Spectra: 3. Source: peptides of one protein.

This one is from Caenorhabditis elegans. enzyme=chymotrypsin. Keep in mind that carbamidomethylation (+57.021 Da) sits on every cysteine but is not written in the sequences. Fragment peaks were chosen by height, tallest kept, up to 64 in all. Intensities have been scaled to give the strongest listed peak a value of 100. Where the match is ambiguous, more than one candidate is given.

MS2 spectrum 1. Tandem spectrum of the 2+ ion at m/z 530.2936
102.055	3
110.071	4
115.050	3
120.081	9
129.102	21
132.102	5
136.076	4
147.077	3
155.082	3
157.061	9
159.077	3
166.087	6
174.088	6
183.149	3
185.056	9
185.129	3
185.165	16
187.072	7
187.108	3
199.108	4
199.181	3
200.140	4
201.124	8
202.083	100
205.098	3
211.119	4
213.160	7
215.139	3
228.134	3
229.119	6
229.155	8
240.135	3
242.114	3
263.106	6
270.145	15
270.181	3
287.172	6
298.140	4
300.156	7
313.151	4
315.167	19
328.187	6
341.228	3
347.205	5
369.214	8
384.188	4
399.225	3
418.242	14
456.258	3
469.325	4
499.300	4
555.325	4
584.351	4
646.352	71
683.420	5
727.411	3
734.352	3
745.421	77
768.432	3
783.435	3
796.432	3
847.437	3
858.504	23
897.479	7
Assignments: 102.06 (y1-H2O), 174.09 (a2), 185.06 (b2-NH3), 185.13 (internal-LA), 185.17 (internal-IV-CO), 200.14 (internal-NI-CO), 201.12 (internal-DL-CO), 202.08 (b2), 213.16 (internal-IV), 228.13 (internal-NI), 229.12 (internal-DL), 287.17 (a3), 298.14 (b3-NH3), 300.16 (internal-DLA), 315.17 (b3), 328.19 (internal-IVD), 341.23 (internal-LAR), 347.21 (y3), 399.23 (internal-VDLA), 418.24 (y4), 456.26 (internal-DLAR), 646.35 (y6), 727.41 (y7-H2O), 745.42 (y7), 858.50 (y8)
Suggested sequence: SNIVDLARAT
Estimated confidence: high

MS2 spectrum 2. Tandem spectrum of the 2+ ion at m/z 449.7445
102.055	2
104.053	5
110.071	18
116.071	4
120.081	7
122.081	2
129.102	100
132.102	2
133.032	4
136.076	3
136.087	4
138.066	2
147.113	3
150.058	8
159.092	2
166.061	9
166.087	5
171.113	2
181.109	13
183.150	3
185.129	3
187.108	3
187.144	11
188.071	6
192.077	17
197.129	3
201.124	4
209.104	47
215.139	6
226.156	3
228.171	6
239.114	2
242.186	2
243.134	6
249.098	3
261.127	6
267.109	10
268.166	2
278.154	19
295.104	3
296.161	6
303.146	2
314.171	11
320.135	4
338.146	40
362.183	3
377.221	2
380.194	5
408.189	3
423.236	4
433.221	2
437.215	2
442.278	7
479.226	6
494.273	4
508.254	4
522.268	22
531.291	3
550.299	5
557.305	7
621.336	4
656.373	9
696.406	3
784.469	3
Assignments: 102.06 (imm(E)), 104.05 (imm(M)), 110.07 (imm(H)), 150.06 (y1), 181.11 (a2), 209.10 (b2), 261.13 (y2-NH3), 278.15 (y2), 296.16 (internal-EIA-H2O), 314.17 (internal-EIA), 320.14 (b3-H2O), 338.15 (b3), 362.18 (internal-HEI-H2O), 377.22 (y3), 380.19 (internal-HEI), 433.22 (b4-H2O), 494.27 (a5), 522.27 (b5), 621.34 (b6)
Suggested sequence: AHEIAVKM
Estimated confidence: high

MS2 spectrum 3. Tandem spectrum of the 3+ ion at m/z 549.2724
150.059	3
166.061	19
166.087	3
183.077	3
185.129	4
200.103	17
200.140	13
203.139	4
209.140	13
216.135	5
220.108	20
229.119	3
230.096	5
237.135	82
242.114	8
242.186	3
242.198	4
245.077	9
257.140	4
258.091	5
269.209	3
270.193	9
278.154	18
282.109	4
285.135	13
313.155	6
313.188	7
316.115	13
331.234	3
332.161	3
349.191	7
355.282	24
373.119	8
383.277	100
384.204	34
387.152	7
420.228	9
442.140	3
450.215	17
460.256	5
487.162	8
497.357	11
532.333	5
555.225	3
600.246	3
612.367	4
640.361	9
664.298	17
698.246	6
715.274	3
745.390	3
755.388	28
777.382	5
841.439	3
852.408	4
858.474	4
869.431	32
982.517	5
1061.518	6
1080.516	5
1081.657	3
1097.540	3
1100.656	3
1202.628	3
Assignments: 150.06 (y1), 200.14 (internal-AK), 229.12 (internal-LD), 230.10 (internal-PC-CO), 242.20 (a2), 245.08 (internal-DE), 258.09 (internal-PC), 270.19 (b2), 278.15 (y2), 316.12 (internal-DEA), 332.16 (y3-NH3), 349.19 (y3), 355.28 (a3), 373.12 (internal-PCD), 383.28 (b3), 387.15 (internal-DEAA), 420.23 (y4), 487.16 (internal-PCDN), 600.25 (internal-PCDNL), 612.37 (a5), 640.36 (b5), 664.30 (y6), 715.27 (internal-PCDNLD), 755.39 (b6), 777.38 (y7), 841.44 (a7), 852.41 (b7-NH3), 869.43 (b7), 982.52 (b8), 1080.52 (b9-NH3), 1097.54 (b9)
Suggested sequence: RILPCDNLDEAAKM
Estimated confidence: high

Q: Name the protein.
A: Succinate--CoA ligase [ADP-forming] subunit beta, mitochondrial (suca-1, P53588).

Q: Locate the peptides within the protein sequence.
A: AHEIAVKM (190-197), RILPCDNLDEAAKM (398-411), SNIVDLARAT (416-425).

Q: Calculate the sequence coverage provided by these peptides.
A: 32/435 residues (7%).